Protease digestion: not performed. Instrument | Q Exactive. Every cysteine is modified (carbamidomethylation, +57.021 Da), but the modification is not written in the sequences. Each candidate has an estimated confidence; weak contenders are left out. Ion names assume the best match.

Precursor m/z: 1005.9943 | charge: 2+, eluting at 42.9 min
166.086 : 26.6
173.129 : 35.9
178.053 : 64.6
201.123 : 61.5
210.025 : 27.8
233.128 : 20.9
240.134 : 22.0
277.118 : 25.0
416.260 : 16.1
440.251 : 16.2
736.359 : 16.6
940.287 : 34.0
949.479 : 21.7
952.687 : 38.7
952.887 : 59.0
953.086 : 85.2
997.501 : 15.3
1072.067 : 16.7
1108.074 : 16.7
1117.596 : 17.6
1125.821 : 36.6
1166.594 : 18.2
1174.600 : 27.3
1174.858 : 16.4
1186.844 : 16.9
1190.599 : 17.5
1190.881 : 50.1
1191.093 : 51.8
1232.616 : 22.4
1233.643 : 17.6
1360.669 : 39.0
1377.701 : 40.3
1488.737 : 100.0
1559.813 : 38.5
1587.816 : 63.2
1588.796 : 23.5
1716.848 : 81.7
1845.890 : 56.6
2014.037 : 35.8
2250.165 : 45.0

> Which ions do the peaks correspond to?
y1: 166.086
b2: 240.134
y2-H2O: 277.118
b4: 440.251
b14-NH3 2+: 736.359
b11: 1117.596
b12: 1232.616
b13: 1360.669
b14: 1488.737
a15: 1559.813
b15: 1587.816
b16: 1716.848
b17: 1845.890

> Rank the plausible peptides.
(-17.03)-QKSLAELGGHLDQQVEEF
Match confidence: high, 99%

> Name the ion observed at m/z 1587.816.
The peak at m/z 1587.816 belongs to b15, i.e. the first 15 residues (QKSLAELGGHLDQQV), charge 1+.

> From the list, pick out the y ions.
y1.

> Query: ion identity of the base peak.
The ion b14 accounts for m/z 1488.737: the first 14 residues (QKSLAELGGHLDQQ), charge 1+.